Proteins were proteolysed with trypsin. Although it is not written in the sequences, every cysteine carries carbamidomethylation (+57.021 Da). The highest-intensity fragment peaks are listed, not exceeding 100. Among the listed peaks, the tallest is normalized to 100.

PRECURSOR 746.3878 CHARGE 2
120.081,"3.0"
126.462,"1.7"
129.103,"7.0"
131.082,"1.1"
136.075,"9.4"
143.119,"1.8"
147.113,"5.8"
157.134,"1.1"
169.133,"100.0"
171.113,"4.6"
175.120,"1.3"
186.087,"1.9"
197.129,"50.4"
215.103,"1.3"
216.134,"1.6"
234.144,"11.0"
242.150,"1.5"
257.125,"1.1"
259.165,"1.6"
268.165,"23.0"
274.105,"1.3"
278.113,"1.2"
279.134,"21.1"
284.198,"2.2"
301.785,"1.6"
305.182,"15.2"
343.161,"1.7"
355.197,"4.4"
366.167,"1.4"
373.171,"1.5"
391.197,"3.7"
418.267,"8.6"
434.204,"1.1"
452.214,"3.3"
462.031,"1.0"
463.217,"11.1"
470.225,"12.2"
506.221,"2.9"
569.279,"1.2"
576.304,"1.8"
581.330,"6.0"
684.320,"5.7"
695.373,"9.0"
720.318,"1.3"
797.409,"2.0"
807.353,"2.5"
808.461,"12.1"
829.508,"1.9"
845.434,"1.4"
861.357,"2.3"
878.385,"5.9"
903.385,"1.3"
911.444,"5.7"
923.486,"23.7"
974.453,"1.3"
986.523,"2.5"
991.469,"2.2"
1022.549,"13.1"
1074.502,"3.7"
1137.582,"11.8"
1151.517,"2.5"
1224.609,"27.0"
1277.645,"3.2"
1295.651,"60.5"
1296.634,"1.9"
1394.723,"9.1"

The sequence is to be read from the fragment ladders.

Since the precursor at m/z 746.3878 has charge 2+, its neutral mass is 1490.761 Da.

The y series is read from the C-terminus and starts from water plus a proton (19.018):
y1 147.113: +128.095 = K
y2 234.144: +87.031 = S
y3 305.182: +71.038 = A
y4 418.267: +113.085 = L/I
y5 581.330: +163.063 = Y
y6 695.373: +114.043 = N
y7 808.461: +113.088 = L/I
y8 923.486: +115.025 = D
y9 1022.549: +99.063 = V
y10 1137.582: +115.033 = D
y11 1224.609: +87.027 = S
y12 1295.651: +71.042 = A
y13 1394.723: +99.072 = V
From: last y ion; to: whole peptide (MH+); difference: 97.05 = P

Take a proton (1.007) as the start and read the b series from the N-terminus:
b2 197.129: +196.122 = possibly P + V (order not shown)
b3 268.165: +71.036 = A
b4 355.197: +87.032 = S
b5 470.225: +115.028 = D
b7 684.320: +214.095 = possibly D + V (order not shown)
b8 797.409: +113.089 = L/I
b9 911.444: +114.035 = N
b10 1074.502: +163.058 = Y

For the matched peptide, PVASDVDLNYIASK, the calculated mass is 1490.762 Da. Note that the steps do not separate L from I.

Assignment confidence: 99%
Labelled peaks: y1-H2O at 129.103 | imm Y at 136.075 | int. VA-CO at 143.119 | y1 at 147.113 | a2 at 169.133 | int. VA at 171.113 | b2 at 197.129 | int. DV at 215.103 | y2-H2O at 216.134 | y2 at 234.144 | b3 at 268.165 | int. ASD at 274.105 | int. NY at 278.113 | y3 at 305.182 | int. DLN at 343.161 | b4 at 355.197 | int. VASD at 373.171 | int. LNY at 391.197 | y4 at 418.267 | b5-H2O at 452.214 | b5 at 470.225 | int. DLNY at 506.221 | y5 at 581.330 | b7 at 684.320 | y6 at 695.373 | b8 at 797.409 | y7 at 808.461 | b9 at 911.444 | y8 at 923.486 | y9 at 1022.549 | b10 at 1074.502 | y10 at 1137.582 | y11 at 1224.609 | y12-H2O at 1277.645 | y12 at 1295.651 | y13 at 1394.723